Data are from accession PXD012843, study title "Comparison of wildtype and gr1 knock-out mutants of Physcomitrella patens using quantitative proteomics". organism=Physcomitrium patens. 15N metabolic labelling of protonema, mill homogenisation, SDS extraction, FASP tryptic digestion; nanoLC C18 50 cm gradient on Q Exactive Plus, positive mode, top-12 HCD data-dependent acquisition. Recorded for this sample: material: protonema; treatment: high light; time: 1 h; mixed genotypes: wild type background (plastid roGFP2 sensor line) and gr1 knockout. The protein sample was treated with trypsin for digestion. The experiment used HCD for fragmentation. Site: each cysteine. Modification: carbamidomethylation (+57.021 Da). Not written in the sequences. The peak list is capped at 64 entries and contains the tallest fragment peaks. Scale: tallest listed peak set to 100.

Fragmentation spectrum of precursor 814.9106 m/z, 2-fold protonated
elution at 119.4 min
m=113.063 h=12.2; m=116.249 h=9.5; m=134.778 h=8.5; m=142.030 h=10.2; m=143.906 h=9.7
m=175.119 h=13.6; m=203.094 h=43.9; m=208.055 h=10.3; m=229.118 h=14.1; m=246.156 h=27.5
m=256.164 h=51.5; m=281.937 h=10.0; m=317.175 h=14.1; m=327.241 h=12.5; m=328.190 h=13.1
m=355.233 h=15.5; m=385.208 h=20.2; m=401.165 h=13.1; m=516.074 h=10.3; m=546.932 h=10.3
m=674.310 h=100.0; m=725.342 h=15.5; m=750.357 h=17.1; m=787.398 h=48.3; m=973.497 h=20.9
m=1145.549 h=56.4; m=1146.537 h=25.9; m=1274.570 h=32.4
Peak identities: y1 +R at 175.12; y2 +A at 246.16; y6 at 674.31; y7 +L at 787.40; y9 +SV at 973.50; y11 +GD at 1145.55; y12 +E at 1274.57; b3 +VGV at 256.16; b4 +V at 355.23; b8-H2O at 725.34; a4 at 327.24; internal-VE at 229.12; internal-GVVE at 385.21; internal-VEGD at 401.17
Best hit: VGVVEGDSVLPESDAR (0.99)
Theoretical neutral mass: 1627.8053 Da | Bond coverage: 8 of 15 | Protein: Ribophorin II (LOC112285136, A0A7I4EE22) | Taxon: Physcomitrium patens | Order not shown by the fragments: V1-V3, G6-D7, S8-V9, P11-D14